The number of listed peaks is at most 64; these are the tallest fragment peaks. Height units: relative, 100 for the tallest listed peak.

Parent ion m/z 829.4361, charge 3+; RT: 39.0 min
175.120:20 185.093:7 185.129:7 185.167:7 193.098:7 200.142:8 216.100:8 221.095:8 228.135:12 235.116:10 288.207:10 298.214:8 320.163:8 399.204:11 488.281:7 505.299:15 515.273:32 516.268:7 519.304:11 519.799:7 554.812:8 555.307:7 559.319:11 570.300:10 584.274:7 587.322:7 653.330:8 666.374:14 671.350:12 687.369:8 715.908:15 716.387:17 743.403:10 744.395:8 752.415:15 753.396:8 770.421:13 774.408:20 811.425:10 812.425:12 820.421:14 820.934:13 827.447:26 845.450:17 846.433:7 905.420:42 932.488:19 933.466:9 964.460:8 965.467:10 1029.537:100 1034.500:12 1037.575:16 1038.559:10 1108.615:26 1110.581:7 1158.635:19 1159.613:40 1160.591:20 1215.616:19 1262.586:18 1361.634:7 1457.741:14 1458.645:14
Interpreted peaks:
- 175.120: y1 +R
- 288.207: y2 +L
- 488.281: y4 +AE
- 559.319: y5 +A
- 687.369: y6 +Q
- 774.408: y7 +S
- 845.450: y8 +A
- 932.488: y9 +S
- 1029.537: y10 +P
- 515.273: y10^2+
- 1215.616: y12 +GE
- 221.095: b1 +[Carbamidomethyl]-Y
- 320.163: b2 +V
- 570.300: b4 +IH
- 671.350: b5 +T
- 770.421: b6 +V
- 827.447: b7 +G
- 1037.575: b9 +PI
- 1108.615: b10 +A
- 554.812: b10^2+
- 1457.741: b13 +YGE
- 1361.634: y13-NH3
- 653.330: b5-H2O
- 752.415: b6-H2O
- 812.425: b15-H2O^2+
- 193.098: a1
- 185.093: PS internal
- 185.129: IA internal
- 216.100: SQ internal
Rank 1: [Carbamidomethyl]-YVIHTVGPIAYGEPSASQAAELR
Reliability: likely

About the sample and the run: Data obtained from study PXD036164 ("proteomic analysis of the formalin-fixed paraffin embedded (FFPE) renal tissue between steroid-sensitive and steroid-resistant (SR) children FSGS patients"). Origin (species): Homo sapiens. Conditions of this sample: material: kidney biopsy, formalin-fixed paraffin-embedded; clinical group: focal segmental glomerulosclerosis (children). Proteins were subjected to digestion with trypsin. MS2 spectra: HCD, acquired on Q Exactive HF.